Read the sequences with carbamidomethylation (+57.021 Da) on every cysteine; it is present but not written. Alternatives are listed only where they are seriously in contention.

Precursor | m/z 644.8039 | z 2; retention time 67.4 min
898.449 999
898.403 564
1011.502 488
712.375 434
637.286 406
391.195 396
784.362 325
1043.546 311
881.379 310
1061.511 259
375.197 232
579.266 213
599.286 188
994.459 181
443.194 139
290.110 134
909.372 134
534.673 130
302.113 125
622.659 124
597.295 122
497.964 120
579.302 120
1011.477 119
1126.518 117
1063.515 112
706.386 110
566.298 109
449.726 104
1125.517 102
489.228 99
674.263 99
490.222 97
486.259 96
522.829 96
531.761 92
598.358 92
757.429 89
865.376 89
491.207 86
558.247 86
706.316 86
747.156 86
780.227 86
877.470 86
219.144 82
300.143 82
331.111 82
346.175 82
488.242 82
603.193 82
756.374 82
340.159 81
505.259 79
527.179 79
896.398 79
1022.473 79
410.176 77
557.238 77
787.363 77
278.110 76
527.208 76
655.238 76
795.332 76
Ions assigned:
375.20 → y3 +AER
490.22 → y4 +D
637.29 → y5 +F
784.36 → y6 +F
898.40 → y7 +N
1011.48 → y8 +L
1125.52 → y9 +N
278.11 → b2 +YN
391.20 → b3 +L
881.38 → y7-NH3
994.46 → y8-NH3
896.40 → b7-H2O
1126.52 → y9 13C
Candidate sequences:
#1 YNLNFFDAER - 99%
Bond coverage: 7 of 9; Neutral mass: 1287.593 Da; Order not fixed by the main ion series: A8-R10

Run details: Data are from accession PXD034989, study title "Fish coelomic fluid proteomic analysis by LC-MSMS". Enzyme used for proteolysis: trypsin. Mass spectrometer used: timsTOF Pro.